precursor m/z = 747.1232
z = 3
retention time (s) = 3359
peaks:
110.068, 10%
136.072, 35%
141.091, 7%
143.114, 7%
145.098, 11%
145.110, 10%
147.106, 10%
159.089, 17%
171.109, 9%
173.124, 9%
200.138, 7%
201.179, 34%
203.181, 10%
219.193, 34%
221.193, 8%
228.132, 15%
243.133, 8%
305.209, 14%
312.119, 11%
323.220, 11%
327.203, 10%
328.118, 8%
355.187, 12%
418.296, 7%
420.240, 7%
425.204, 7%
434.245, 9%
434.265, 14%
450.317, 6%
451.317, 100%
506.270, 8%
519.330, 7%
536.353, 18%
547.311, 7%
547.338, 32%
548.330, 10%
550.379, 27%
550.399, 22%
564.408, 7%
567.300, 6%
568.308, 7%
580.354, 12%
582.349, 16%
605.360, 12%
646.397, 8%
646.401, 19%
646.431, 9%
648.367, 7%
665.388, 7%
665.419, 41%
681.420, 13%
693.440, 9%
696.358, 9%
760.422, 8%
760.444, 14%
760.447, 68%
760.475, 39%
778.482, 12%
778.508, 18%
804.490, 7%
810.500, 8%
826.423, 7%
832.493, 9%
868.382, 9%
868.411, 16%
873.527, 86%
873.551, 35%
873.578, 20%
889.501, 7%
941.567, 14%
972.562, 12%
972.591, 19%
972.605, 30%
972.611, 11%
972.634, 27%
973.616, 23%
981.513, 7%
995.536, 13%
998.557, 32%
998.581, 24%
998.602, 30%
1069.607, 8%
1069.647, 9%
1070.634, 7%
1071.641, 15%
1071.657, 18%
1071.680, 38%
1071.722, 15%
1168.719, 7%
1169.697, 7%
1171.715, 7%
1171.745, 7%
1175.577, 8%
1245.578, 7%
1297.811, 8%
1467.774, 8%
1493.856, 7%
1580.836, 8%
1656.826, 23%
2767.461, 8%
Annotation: 451.317 is y1, 873.527 is b5, 760.447 is b4, 665.419 is y3, 760.475 is y4-H2O, 1071.680 is b7, 547.338 is b2, 972.605 is b6, 550.379 is y2, 998.581 is y6, 973.616 is b6 isotope, 646.401 is b3, 778.508 is y4, 228.132 is int(VAG), 941.567 is y5, 327.203 is int(LVN), 1069.607 is y7
Best match: (+304.21)-ELVNLVVVAGYIDVK(+304.21) (near certain, 98%)
Modified residues: an iTRAQ 8-plex tag on the N-terminus and an iTRAQ 8-plex tag on K15; Calculated mass: 2238.3449 Da; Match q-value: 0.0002; Observed mass: 2238.348 Da; Order not shown by the fragments: E1-L2

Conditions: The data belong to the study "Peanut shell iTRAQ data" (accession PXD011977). organism=Arachis hypogaea. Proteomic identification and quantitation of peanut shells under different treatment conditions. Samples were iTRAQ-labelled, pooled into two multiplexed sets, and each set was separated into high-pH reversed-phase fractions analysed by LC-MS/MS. Conditions of this sample: run type: fraction series; material: shell; extract: high-pH reversed-phase peptide fraction; itraq channels: mixed treatment conditions. The digesting enzyme was trypsin. Instrument used: TripleTOF 5600.